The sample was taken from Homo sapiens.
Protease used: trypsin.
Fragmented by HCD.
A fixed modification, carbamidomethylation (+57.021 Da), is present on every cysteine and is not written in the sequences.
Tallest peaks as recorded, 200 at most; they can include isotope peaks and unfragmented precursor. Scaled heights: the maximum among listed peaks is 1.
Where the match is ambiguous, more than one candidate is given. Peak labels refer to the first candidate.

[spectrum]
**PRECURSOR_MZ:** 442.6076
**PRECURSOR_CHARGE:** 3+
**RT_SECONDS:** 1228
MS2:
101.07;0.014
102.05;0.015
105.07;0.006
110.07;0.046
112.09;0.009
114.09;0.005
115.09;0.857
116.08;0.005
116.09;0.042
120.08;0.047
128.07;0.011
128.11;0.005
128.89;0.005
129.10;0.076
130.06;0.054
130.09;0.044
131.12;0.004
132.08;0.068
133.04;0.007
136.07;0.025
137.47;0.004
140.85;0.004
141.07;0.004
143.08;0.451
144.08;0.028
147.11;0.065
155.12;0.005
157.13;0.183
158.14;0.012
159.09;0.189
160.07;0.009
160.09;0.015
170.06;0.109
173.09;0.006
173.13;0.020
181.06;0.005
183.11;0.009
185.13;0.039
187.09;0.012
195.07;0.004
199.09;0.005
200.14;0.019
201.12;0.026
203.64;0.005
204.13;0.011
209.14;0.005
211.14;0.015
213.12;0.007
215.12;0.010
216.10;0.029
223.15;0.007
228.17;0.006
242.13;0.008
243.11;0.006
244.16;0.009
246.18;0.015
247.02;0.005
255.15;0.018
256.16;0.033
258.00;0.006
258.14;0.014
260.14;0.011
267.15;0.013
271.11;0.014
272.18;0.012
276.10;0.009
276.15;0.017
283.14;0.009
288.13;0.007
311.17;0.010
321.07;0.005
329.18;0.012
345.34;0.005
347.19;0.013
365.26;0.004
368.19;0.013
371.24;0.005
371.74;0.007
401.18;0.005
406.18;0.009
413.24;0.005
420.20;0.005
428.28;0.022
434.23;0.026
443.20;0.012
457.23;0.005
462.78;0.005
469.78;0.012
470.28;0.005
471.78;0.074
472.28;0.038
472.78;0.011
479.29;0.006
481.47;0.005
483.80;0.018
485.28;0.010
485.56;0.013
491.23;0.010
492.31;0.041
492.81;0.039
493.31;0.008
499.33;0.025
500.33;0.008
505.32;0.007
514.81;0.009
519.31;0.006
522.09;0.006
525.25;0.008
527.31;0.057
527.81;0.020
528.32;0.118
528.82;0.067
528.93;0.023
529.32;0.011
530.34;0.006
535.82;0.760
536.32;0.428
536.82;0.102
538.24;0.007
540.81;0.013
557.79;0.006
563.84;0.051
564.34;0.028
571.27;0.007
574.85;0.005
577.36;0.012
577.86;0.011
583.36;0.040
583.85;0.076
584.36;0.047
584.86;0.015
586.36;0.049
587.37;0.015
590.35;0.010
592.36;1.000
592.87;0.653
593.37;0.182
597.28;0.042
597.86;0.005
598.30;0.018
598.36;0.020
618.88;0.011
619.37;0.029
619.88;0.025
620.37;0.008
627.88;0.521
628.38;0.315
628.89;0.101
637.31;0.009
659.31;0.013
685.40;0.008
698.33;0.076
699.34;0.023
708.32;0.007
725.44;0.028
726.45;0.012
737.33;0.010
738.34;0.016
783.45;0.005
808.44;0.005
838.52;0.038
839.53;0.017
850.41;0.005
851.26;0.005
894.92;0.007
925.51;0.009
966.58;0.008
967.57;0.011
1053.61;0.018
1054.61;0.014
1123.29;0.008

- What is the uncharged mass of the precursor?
  The calculation (m/z − 1.00728) × 3 returns 1324.801 Da.

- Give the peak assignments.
  147.11 y1+ +K, 246.18 y2+ +V, 499.33 y4+ +PR, 586.36 y5+ +S, 371.74 y6++ +R, 428.28 y7++ +L, 492.31 y8++ +Q, 535.82 y9++ +S, 592.36 y10++ +I, 627.88 y11++ +A, 143.08 b2+ +AA, 256.16 b3+ +I, 540.81 b10++, 590.35 b11++ +V, 129.10 y1-H2O+, 130.09 y1-NH3+, 725.44 y6-NH3+, 838.52 y7-NH3+, 966.58 y8-NH3+, 483.80 y8-NH3++, 1053.61 y9-NH3+, 527.31 y9-NH3++, 583.36 y10-H2O++, 583.85 y10-NH3++, 618.88 y11-H2O++, 619.37 y11-NH3++, 115.09 a2+, 228.17 a3+, 157.13 int AI-CO, 173.13 int IS-CO, 183.11 int IS-H2O, 185.13 int AI, 201.12 int IS, 216.10 int SQ, 311.17 int ISQ-H2O, 329.18 int ISQ, 485.28 int SQLR, 101.07 Imm-Q, 112.09 Imm-R-NH3, 116.09 a2+ isotope, 144.08 b2+ isotope, 158.14 int AI-CO isotope, 492.81 y8++ isotope, 493.31 y8++ 2nd isotope, 527.81 y9-NH3++ isotope, 536.32 y9++ isotope, 536.82 y9++ 2nd isotope, 584.36 y10-NH3++ isotope, 584.86 y10-NH3++ 2nd isotope, 587.37 y5+ isotope, 592.87 y10++ isotope, 593.37 y10++ 2nd isotope, 619.88 y11-NH3++ isotope, 620.37 y11-NH3++ 2nd isotope, 628.38 y11++ isotope, 628.89 y11++ 2nd isotope, 726.45 y6-NH3+ isotope, 839.53 y7-NH3+ isotope, 1054.61 y9-NH3+ isotope

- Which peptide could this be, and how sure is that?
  {"AAISQLRSPRVK": "very strong"}

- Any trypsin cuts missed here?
  Yes: after R7 and R10 (2 in all).

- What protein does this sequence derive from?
  Serine/threonine-protein kinase OSR1 (OXSR1, O95747), residues 352 to 363.